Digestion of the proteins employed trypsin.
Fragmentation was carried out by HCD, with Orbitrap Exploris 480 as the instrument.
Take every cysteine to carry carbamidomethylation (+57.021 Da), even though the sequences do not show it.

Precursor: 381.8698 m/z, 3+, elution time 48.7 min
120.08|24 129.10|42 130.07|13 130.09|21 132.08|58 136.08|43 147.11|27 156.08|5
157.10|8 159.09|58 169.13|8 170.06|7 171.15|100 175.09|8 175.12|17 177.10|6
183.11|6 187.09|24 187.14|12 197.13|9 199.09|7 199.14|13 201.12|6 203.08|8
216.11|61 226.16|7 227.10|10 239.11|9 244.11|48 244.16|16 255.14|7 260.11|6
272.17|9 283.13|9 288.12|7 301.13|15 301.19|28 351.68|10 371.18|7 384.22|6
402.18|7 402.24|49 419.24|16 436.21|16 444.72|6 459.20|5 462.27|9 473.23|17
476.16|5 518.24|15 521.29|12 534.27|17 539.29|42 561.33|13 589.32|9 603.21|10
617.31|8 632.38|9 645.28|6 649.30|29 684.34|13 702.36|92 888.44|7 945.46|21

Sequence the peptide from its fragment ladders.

The neutral mass of the precursor (m/z 381.8698, 3+) is 1142.588 Da.

The y series goes from the C-terminus, and its starting value is water plus a proton (19.018):
y1 147.11: +128.09 = K
y2 244.16: +97.05 = P
y3 301.19: +57.03 = G
y4 402.24: +101.05 = T
y5 539.29: +137.05 = H
y6 702.36: +163.07 = Y
y7 888.44: +186.08 = W
y8 945.46: +57.02 = G
Whole peptide (MH+) minus the last y ion: 198.13 = a gap consistent with V + V

Together the steps give [gap 198.13]GWYHTGPK, with each open stretch written as its mass.

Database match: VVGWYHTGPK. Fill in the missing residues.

198.13 = VV (calculated 198.137)
The whole peptide comes to 1142.587 Da, against 1142.588 measured.

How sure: confident, 99%
Assigned peaks:
mz,ion
147.11,y1+
244.16,y2+
301.19,y3+
402.24,y4+
539.29,y5+
702.36,y6+
351.68,y6++
888.44,y7+
444.72,y7++
945.46,y8+
473.23,y8++
199.14,b2+
129.10,y1-H2O+
130.09,y1-NH3+
226.16,y2-H2O+
384.22,y4-H2O+
521.29,y5-H2O+
436.21,y7-NH3++
171.15,a2+
157.10,internal VG
216.11,internal GW-CO
239.11,internal HT
244.11,internal GW
301.13,internal YH
402.18,internal YHT
459.20,internal YHTG
136.08,immonium Y
159.09,immonium W